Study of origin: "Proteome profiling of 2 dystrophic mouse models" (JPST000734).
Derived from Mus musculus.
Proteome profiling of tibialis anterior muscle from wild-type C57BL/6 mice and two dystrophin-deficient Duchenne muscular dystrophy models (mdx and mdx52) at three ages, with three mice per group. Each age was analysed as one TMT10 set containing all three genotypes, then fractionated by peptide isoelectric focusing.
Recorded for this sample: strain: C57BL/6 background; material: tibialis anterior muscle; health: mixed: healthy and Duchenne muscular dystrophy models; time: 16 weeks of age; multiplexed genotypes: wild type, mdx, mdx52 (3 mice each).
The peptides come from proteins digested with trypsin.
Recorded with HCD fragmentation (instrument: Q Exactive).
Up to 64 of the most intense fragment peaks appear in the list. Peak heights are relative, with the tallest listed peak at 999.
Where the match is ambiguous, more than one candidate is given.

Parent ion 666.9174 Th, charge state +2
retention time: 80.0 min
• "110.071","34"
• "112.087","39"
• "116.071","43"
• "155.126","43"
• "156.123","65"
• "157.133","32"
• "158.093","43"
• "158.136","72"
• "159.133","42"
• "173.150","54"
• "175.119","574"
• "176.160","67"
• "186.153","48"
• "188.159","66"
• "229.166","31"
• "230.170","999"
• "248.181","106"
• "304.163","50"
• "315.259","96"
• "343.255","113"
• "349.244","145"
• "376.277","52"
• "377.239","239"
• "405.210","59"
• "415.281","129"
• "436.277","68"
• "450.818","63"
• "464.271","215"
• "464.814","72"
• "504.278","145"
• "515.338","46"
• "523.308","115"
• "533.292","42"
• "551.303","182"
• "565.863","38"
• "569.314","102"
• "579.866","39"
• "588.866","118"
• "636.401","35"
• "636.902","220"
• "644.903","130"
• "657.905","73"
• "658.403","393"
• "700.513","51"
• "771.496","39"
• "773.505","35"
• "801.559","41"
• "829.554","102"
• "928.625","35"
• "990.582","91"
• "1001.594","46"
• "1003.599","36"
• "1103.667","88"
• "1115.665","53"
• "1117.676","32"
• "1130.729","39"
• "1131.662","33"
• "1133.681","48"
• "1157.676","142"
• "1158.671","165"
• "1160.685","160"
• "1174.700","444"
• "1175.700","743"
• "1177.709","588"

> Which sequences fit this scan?
[+229.1629]-IK[+229.1629]EVTER
Certainty: 99%

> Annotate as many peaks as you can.
230.170 -> cleaved tag, 175.119 -> y1, 658.403 -> prec-NH3++, 504.278 -> y4, 343.255 -> b1, 829.554 -> b3, 315.259 -> a1, 990.582 -> y6, 657.905 -> prec-H2O++, 464.814 -> b4++, 405.210 -> y3, 700.513 -> b2, 304.163 -> y2, 515.338 -> b5++, 158.093 -> y1-NH3, 801.559 -> a3, 112.087 -> immonium R-NH3, 579.866 -> b6++, 928.625 -> b4

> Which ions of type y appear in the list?
y1, y2, y3, y4 and y6.